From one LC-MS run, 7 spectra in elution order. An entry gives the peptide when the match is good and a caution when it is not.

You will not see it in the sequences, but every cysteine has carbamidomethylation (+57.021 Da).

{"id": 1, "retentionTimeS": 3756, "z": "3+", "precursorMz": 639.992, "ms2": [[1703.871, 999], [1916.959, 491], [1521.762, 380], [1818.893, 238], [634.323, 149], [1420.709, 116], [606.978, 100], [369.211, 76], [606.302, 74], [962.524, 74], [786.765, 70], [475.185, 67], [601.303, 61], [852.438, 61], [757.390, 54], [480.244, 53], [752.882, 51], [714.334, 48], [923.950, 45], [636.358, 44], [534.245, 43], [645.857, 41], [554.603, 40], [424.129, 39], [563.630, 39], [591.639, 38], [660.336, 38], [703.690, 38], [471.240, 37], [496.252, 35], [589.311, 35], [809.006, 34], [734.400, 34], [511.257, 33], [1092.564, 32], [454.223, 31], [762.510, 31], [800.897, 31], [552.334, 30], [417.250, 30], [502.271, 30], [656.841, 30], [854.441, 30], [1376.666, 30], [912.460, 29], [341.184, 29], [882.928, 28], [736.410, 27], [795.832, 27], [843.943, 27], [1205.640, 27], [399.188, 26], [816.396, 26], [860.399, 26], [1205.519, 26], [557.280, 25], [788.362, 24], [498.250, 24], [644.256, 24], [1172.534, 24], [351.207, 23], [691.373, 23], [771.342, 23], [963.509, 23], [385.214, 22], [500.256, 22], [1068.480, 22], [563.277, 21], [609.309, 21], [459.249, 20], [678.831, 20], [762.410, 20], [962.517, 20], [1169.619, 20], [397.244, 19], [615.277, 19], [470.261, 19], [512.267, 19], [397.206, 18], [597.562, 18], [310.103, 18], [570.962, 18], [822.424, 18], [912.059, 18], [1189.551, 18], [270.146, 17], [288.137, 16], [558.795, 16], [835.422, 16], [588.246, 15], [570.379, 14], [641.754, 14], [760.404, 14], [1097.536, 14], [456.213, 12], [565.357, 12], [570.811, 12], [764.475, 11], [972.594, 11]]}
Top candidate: VDS[-18.0106]LTTDIEEVKDSAVSK (moderate); else VDSLT[-18.0106]TDIEEVKDSAVSK (very weak)
What each peak is (best match):
| m/z | ion |
|---|---|
| 369.21 | a4 |
| 397.21 | b4 |
| 399.19 | DS[-18.0106]LT internal |
| 470.26 | a5 |
| 471.24 | IEEV internal |
| 480.24 | b5-18 |
| 498.25 | b5 |
| 606.30 | y6 |
| 634.32 | prec-17^3 |
| 656.84 | b12^2 |
| 660.34 | y12^2 |
| 714.33 | b7 |
| 734.40 | y7 |
| 752.88 | y14-17^2 |
| 852.44 | y16^2 |
| 962.52 | y9 |
| 1420.71 | y13 |
| 1521.76 | y14 |
| 1703.87 | y16 |
| 1818.89 | y17 |

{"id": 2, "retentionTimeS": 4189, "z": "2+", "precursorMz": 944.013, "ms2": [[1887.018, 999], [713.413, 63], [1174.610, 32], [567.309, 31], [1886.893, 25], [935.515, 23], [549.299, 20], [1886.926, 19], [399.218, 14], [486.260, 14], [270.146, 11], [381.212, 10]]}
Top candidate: PTISSVKPYTPLELEGR (weak)
What each peak is:
| m/z | ion |
|---|---|
| 381.21 | b4-18 |
| 399.22 | b4 |
| 486.26 | b5 |
| 567.31 | b6-18 |
| 713.41 | b7 |
| 935.52 | prec-17^2 |
| 1174.61 | y10 |
| 1887.02 | prec |

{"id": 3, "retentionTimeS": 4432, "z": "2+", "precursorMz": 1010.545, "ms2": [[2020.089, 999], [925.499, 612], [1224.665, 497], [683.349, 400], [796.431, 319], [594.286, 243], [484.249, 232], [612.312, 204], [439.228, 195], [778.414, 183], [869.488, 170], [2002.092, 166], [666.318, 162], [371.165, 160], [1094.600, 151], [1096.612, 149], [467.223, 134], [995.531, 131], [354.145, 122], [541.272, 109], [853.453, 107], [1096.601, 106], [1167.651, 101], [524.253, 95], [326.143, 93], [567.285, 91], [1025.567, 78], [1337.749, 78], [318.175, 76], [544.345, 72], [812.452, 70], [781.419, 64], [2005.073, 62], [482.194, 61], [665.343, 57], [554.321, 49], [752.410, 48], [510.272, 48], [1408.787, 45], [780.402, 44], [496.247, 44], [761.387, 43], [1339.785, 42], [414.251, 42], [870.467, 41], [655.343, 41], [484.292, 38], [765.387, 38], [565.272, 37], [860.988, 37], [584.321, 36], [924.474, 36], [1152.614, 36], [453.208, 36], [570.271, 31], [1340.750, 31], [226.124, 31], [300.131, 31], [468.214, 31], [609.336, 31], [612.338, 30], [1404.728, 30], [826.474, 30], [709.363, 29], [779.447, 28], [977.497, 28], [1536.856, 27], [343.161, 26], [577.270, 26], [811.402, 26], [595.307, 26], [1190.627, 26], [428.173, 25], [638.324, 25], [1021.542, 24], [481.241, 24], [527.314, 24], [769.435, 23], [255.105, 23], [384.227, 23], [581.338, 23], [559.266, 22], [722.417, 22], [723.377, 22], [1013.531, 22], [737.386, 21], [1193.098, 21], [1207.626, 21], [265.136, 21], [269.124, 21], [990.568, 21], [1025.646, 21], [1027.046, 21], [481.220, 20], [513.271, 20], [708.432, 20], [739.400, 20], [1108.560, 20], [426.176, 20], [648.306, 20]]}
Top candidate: GGNAALGAAIGAAVGGGT[-18.0106]GALIGNK (strong)
What each peak is:
| m/z | ion |
|---|---|
| 269.12 | GT[-18.0106]GA internal |
| 300.13 | b4 |
| 318.18 | y3 |
| 354.15 | b5-17 |
| 371.17 | b5 |
| 467.22 | b6-17 |
| 484.25 | b6 |
| 524.25 | b7-17 |
| 527.31 | y5-17 |
| 541.27 | b7 |
| 544.35 | y5 |
| 584.32 | y14^2 |
| 612.31 | b8 |
| 665.34 | b9-18 |
| 666.32 | b9-17 |
| 683.35 | b9 |
| 778.41 | b10-18 |
| 796.43 | b10 |
| 812.45 | y9 |
| 853.45 | b11 |
| 860.99 | y21^2 |
| 869.49 | y10 |
| 924.47 | b12 |
| 977.50 | b13-18 |
| 995.53 | b13 |
| 1025.57 | y12 |
| 1094.60 | b14 |
| 1096.61 | y13 |
| 1167.65 | y14 |
| 1190.63 | b16-18 |
| 1207.63 | y15-17 |
| 1224.67 | y15 |
| 1337.75 | y16 |
| 1408.79 | y17 |
| 1536.86 | y19 |
| 2020.09 | prec |

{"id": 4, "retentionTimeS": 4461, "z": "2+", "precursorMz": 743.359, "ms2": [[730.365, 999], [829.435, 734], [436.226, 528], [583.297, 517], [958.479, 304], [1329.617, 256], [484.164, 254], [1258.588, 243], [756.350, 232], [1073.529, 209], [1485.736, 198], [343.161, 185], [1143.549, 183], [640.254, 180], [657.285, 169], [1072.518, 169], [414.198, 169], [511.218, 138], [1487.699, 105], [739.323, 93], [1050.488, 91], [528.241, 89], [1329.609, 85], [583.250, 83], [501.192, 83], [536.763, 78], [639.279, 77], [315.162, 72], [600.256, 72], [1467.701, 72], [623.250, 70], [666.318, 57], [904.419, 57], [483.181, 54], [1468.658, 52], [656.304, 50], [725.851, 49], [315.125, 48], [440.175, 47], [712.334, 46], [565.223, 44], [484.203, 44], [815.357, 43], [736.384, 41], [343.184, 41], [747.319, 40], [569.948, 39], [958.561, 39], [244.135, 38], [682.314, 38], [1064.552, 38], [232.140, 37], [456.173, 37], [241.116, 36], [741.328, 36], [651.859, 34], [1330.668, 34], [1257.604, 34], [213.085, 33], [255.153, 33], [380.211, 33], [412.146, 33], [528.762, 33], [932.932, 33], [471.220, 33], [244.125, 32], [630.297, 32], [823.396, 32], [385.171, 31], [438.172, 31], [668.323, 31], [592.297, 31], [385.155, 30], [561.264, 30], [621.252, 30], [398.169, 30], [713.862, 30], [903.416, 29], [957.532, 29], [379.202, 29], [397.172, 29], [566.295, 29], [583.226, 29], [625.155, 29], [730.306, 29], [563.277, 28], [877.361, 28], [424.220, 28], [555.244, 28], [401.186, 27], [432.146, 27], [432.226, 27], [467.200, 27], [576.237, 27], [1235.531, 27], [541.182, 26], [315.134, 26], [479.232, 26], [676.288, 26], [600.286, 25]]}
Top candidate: GVADANQ[+0.9840]VFFGFGR (very strong)
What each peak is:
| m/z | ion |
|---|---|
| 232.14 | y2 |
| 343.16 | b4 |
| 379.20 | y3 |
| 414.20 | b5 |
| 436.23 | y4 |
| 511.22 | b6-17 |
| 528.24 | b6 |
| 536.76 | y9^2 |
| 583.30 | y5 |
| 639.28 | b7-18 |
| 640.25 | b7-17 |
| 656.30 | y12-18^2 |
| 657.29 | b7 |
| 730.37 | y6 |
| 739.32 | b8-17 |
| 756.35 | b8 |
| 829.44 | y7 |
| 903.42 | b9 |
| 958.48 | y8 |
| 1050.49 | b10 |
| 1072.52 | y9 |
| 1073.53 | y9 iso1 |
| 1143.55 | y10 |
| 1258.59 | y11 |
| 1329.62 | y12 |

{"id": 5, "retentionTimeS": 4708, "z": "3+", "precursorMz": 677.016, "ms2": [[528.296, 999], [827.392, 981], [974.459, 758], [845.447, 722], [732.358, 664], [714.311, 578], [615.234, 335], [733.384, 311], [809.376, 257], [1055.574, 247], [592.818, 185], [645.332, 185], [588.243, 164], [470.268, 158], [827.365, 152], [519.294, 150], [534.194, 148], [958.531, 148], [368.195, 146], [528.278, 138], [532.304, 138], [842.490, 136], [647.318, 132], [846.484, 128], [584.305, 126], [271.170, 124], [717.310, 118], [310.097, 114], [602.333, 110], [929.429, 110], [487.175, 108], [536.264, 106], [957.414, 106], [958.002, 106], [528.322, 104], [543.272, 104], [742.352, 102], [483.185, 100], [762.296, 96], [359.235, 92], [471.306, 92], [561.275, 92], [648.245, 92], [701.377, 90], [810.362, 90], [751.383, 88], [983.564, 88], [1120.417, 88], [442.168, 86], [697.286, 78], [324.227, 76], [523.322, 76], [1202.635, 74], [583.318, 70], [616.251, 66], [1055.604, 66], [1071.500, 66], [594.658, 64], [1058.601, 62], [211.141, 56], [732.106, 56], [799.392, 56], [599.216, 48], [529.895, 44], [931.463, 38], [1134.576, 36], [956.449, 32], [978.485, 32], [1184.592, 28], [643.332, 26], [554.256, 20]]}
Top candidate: N[+0.9840]GAQNEVIFPIISDGNAIR (weak); else NGAQN[+0.9840]EVIFPIISDGNAIR (very weak); else NGAQ[+0.9840]NEVIFPIISDGNAIR (very weak)
What each peak is (best match):
| m/z | ion |
|---|---|
| 324.23 | PII internal |
| 359.24 | y3 |
| 519.29 | y10-18^2 |
| 528.30 | y10^2 |
| 592.82 | y11-18^2 |
| 615.23 | b6 |
| 645.33 | y6 |
| 697.29 | b7-17 |
| 714.31 | b7 |
| 732.36 | y7 |
| 799.39 | a8 |
| 809.38 | b8-18 |
| 810.36 | b8-17 |
| 827.39 | b8 |
| 845.45 | y8 |
| 956.45 | b9-18 |
| 957.41 | b9-17 |
| 958.53 | y9 |
| 974.46 | b9 |
| 1055.57 | y10 |
| 1071.50 | b10 |
| 1184.59 | b11 |
| 1202.64 | y11 |

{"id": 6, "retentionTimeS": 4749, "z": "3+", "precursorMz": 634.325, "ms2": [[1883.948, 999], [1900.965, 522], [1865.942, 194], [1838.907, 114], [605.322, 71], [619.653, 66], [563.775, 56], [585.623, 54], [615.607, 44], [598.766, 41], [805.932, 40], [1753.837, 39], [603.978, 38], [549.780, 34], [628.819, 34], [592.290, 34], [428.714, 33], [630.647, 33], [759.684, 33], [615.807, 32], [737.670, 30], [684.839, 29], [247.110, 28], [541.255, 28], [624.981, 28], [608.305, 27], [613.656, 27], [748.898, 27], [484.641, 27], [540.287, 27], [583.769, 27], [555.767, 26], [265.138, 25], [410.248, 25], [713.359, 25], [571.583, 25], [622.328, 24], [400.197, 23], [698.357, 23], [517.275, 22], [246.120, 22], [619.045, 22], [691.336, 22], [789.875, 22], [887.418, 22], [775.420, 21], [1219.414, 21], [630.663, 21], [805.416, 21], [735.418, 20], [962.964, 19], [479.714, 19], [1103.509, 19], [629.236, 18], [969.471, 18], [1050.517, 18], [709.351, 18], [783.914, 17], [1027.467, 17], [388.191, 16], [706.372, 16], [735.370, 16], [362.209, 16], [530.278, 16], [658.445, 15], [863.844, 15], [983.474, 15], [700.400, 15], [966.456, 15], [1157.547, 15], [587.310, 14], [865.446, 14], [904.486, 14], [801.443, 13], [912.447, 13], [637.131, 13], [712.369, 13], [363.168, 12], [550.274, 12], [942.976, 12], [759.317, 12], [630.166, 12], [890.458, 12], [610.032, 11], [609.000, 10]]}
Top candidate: QYLTQIVIEGITAAGGTK, carrying a calcium ion in place of two protons (+37.947 Da) at an undetermined site (weak)
What each peak is:
| m/z | ion |
|---|---|
| 362.21 | y4 |
| 388.19 | b3-17 |
| 587.31 | y7-18 |
| 605.32 | y7 |
| 698.36 | y14^2 |
| 700.40 | y8-18 |
| 748.90 | y15^2 |
| 775.42 | y9 |
| 805.42 | y16^2 |
| 1900.97 | prec |

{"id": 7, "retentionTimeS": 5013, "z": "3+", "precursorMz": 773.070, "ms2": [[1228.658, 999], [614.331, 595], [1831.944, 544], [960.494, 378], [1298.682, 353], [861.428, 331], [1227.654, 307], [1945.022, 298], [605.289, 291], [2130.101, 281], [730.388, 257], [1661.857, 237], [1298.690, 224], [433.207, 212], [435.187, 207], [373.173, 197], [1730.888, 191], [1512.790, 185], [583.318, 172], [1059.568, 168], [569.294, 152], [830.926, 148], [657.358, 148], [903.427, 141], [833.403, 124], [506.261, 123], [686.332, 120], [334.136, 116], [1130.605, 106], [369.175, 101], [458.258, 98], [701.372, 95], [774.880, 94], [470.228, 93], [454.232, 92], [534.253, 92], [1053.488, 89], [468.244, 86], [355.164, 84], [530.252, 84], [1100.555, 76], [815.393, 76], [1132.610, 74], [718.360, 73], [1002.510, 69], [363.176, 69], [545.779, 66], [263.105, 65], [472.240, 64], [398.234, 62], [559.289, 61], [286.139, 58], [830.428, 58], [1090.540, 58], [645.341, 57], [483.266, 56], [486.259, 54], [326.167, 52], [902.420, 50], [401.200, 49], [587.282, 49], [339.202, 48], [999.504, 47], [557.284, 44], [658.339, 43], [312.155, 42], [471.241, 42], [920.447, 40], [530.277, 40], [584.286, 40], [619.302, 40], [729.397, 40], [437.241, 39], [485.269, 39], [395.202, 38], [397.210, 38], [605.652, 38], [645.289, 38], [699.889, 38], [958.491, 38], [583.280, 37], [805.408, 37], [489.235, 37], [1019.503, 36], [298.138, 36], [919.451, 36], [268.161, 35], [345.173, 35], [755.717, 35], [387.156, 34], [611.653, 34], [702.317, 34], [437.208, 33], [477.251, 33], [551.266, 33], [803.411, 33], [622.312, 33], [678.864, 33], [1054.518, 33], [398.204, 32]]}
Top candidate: SVGQ[+0.9840]ITAFDVAPAVVMFLGEHK (strong)
What each peak is:
| m/z | ion |
|---|---|
| 263.11 | FD internal |
| 286.14 | VGQ[+0.9840] internal |
| 339.20 | VAPA internal |
| 355.16 | b4-18 |
| 373.17 | b4 |
| 395.20 | y3-18 |
| 401.20 | GQ[+0.9840]IT internal |
| 433.21 | AFDV internal |
| 435.19 | TAFD internal |
| 458.26 | a5 |
| 468.24 | b5-18 |
| 472.24 | y8-17^2 |
| 477.25 | VVMF internal |
| 486.26 | b5 |
| 557.28 | y10-17^2 |
| 569.29 | b6-18 |
| 583.32 | y5 |
| 614.33 | y11^2 |
| 645.34 | PAVVMF internal |
| 658.34 | b7 |
| 730.39 | y6 |
| 805.41 | b8 |
| 830.43 | y15^2 |
| 861.43 | y7 |
| 902.42 | b9-18 |
| 960.49 | y8 |
| 1019.50 | b10 |
| 1059.57 | y9 |
| 1090.54 | b11 |
| 1130.61 | y10 |
| 1227.65 | y11 |
| 1298.69 | y12 |
| 1512.79 | y14 |
| 1730.89 | y16 |
| 1831.94 | y17 |
| 1945.02 | y18 |

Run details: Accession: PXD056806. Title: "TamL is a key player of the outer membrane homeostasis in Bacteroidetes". The sample comes from Flavobacterium johnsoniae. Conditions of this sample: medium: CYE medium. Protease for the digest: trypsin. The instrument in this experiment was timsTOF Pro.